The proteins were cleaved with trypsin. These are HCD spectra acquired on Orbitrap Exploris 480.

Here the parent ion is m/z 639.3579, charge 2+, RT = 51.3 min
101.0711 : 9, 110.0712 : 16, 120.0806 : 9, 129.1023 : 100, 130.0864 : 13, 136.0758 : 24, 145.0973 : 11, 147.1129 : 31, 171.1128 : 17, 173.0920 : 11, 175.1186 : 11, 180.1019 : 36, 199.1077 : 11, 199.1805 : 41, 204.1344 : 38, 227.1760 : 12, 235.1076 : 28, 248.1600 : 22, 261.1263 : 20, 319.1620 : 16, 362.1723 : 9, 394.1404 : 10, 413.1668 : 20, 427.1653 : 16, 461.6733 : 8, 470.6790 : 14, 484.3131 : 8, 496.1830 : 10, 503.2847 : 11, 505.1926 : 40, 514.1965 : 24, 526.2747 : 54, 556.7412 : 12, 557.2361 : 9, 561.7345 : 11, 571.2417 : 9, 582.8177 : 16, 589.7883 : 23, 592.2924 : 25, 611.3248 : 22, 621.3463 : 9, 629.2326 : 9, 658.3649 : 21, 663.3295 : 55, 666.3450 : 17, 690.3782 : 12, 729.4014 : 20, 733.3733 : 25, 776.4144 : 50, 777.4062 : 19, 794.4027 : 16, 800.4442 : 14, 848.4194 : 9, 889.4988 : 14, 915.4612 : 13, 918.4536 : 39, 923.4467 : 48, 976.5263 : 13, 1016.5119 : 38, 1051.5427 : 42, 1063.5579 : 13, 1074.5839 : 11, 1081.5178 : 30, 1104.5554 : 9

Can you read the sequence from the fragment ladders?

The precursor is at m/z 639.3579, its charge is 2+, and its neutral mass is 1276.701 Da.

y ladder (C-terminus first), start = water + proton (19.018):
y1 147.1129: +128.0951 = K
y2 204.1344: +57.0215 = G
y3 319.1620: +115.0276 = D
y5 503.2847: +184.1227 = a gap, perhaps A + L/I
y6 666.3450: +163.0603 = Y
y7 794.4027: +128.0577 = Q
y8 923.4467: +129.0440 = E
y9 1051.5427: +128.0960 = K
Delta (MH+ - last y): 226.17 = maybe L/I + L/I

Starting from a proton (1.007), the b series reads from the N-terminus:
b2 227.1760: +226.1687 = maybe L/I + L/I
b4 484.3131: +257.1371 = a gap, perhaps E + K, or R + T
b ion 1074.5839: +590.2708 = a gap, not read here
Last b ion to MH+ minus water: 185.11 = a gap, perhaps G + K

Sequence with mass gaps: [gap 226.1687]KEQY[gap 184.1227]DGK.

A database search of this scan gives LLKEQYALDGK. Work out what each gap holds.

226.1687 Da is LL, whose residues add up to 226.168.
184.1227 Da is AL, whose residues add up to 184.121.
Whole peptide: calculated 1276.703 Da, measured 1276.701.

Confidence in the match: almost certain, 99%
Marked peaks: 147.1129 is y1; 204.1344 is y2; 319.1620 is y3; 503.2847 is y5; 666.3450 is y6; 794.4027 is y7; 923.4467 is y8; 1051.5427 is y9; 526.2747 is y9^2; 582.8177 is y10^2; 227.1760 is b2; 484.3131 is b4; 1074.5839 is b9; 129.1023 is y1-H2O; 130.0864 is y1-NH3; 199.1805 is a2; 101.0711 is Q immonium; 136.0758 is Y immonium
Apparently also in the isolation window: DFNHDSHSSILATDQTK/3 at m/z 639.29, with 248.1600 is y2; 592.2924 is y5; 629.2326 is b5; 663.3295 is y6; 776.4144 is y7; 889.4988 is y8; 976.5263 is y9; 1063.5579 is y10